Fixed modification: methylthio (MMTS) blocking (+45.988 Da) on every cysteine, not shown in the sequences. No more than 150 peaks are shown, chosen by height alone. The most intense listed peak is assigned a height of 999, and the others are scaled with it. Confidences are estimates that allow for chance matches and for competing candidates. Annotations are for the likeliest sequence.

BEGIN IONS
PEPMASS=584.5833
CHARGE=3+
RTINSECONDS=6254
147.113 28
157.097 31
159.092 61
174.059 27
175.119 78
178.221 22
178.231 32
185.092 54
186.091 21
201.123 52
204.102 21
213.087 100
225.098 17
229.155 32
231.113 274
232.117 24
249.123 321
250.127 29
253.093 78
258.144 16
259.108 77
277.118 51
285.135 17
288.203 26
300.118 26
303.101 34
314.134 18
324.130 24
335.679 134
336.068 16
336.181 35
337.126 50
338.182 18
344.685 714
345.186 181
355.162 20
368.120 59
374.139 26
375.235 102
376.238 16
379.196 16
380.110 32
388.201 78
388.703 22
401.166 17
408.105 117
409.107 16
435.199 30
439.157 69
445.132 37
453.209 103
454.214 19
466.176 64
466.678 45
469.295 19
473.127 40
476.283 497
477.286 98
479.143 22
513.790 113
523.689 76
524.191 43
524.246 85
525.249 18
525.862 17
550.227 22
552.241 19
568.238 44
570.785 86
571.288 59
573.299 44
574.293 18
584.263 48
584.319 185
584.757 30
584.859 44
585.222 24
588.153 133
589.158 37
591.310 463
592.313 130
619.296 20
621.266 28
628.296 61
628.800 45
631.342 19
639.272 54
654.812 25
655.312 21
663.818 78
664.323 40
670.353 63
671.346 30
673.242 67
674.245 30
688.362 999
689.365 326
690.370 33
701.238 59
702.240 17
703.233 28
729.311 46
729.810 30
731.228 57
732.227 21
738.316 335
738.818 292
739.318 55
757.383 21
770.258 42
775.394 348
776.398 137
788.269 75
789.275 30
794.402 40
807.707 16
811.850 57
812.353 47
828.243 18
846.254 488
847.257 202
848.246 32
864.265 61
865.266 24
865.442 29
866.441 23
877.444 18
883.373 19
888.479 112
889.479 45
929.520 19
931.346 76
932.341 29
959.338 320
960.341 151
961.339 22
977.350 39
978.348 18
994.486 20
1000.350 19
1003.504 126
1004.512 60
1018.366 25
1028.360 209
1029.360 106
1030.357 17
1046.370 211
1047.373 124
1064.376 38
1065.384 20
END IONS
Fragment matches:
175.119  y1
288.203  y2
375.235  y3
476.283  y4
591.310  y5
688.362  y6
344.685  y6 2+
775.394  y7
388.201  y7 2+
888.479  y8
1003.504  y9
570.785  y10 2+
628.296  y11 2+
663.818  y12 2+
738.316  y13 2+
811.850  y14 2+
277.118  b2
864.265  b7
977.350  b8
1064.376  b9
573.299  y5-H2O
670.353  y6-H2O
335.679  y6-H2O 2+
757.383  y7-H2O
379.196  y7-H2O 2+
619.296  y11-H2O 2+
654.812  y12-H2O 2+
729.311  y13-H2O 2+
259.108  b2-H2O
408.105  b3-H2O
479.143  b4-H2O
731.228  b6-H2O
846.254  b7-H2O
959.338  b8-H2O
1046.370  b9-H2O
523.689  b9-H2O 2+
249.123  a2
157.097  int(SP-CO)
185.092  int(SP)
201.123  int(IS)
213.087  int(PD)
225.098  int(DH-CO)
253.093  int(DH)
300.118  int(SPD)
314.134  int(PDT)
324.130  int(ADH)
336.068  int(CAD)
368.120  int(DHD)
401.166  int(SPDT)
439.157  int(ADHD)
453.209  int(HDIS)
473.127  int(CADH)
250.127  a2 isotope
336.181  y6-H2O 2+ isotope
345.186  y6 2+ isotope
376.238  y3 isotope
388.703  y7 2+ isotope
409.107  b3-H2O isotope
454.214  int(HDIS) isotope
477.286  y4 isotope
524.191  b9-H2O 2+ isotope
571.288  y10 2+ isotope
592.313  y5 isotope
628.800  y11 2+ isotope
655.312  y12-H2O 2+ isotope
664.323  y12 2+ isotope
689.365  y6 isotope
690.370  y6 2nd isotope
729.810  y13-H2O 2+ isotope
732.227  b6-H2O isotope
738.818  y13 2+ isotope
739.318  y13 2+ 2nd isotope
776.398  y7 isotope
812.353  y14 2+ isotope
847.257  b7-H2O isotope
865.266  b7 isotope
889.479  y8 isotope
960.341  b8-H2O isotope
961.339  b8-H2O 2nd isotope
978.348  b8 isotope
1004.512  y9 isotope
1047.373  b9-H2O isotope
1065.384  b9 isotope
Plausible peptides:
#1 EFCADHDISPDTSLR (prob. 99%)
Chemical formula: C72H110N20O27S2 | Backbone bonds with an ion: 14 of 14 | Protein: MKIAA3013 protein (Scaf11, Q6ZPE9) | Species: Mus musculus | Observed mass: 1750.728 Da | Residues the ladder does not order: none

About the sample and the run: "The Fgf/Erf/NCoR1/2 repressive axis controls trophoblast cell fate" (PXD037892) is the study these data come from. The biological source of the sample is Mus musculus. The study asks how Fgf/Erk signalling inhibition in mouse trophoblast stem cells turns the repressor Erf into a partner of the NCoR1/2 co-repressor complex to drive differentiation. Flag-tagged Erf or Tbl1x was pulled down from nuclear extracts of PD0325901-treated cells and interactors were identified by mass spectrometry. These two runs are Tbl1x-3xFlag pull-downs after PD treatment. Digestion protease: trypsin. The method of fragmentation was HCD.